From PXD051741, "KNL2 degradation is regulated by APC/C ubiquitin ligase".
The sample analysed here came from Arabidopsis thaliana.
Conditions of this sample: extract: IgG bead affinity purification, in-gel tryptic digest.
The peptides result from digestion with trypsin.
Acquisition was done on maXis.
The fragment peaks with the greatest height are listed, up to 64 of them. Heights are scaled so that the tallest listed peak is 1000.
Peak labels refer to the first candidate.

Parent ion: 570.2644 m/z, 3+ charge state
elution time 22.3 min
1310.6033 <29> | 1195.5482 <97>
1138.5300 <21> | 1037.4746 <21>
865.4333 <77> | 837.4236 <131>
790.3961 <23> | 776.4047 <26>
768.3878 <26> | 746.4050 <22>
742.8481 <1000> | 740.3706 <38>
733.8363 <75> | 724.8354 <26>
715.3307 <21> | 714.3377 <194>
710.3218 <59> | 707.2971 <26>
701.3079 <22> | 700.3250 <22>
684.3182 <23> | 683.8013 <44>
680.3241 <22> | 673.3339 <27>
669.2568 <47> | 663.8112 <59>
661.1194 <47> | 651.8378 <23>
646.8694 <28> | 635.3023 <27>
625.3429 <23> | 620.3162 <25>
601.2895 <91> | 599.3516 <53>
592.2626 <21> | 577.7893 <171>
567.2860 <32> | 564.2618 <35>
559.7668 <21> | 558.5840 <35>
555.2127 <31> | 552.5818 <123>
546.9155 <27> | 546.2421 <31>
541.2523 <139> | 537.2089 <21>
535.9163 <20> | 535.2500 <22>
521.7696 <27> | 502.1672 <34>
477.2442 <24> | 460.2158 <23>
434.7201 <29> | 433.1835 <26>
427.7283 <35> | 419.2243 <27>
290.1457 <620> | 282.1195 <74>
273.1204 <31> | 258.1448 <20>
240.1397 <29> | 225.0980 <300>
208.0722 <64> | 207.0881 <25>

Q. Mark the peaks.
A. 290.1457 = y2, 601.2895 = y5, 427.7283 = y7++, 577.7893 = y9++, 635.3023 = y10++, 663.8112 = y11++, 714.3377 = y12++, 742.8481 = y13++, 541.2523 = y14+++, 225.0980 = b2, 282.1195 = b3, 555.2127 = b6, 669.2568 = b7, 710.3218 = b13++, 273.1204 = y2-NH3, 740.3706 = y6-NH3, 837.4236 = y7-NH3, 733.8363 = y13-H2O++, 207.0881 = b2-H2O, 537.2089 = b6-H2O, 546.2421 = b10-NH3++, 564.2618 = parent-H2O+++

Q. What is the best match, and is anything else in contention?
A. SHGTGDNWPRPVDDR
Assignment confidence: 99%
Other contenders: -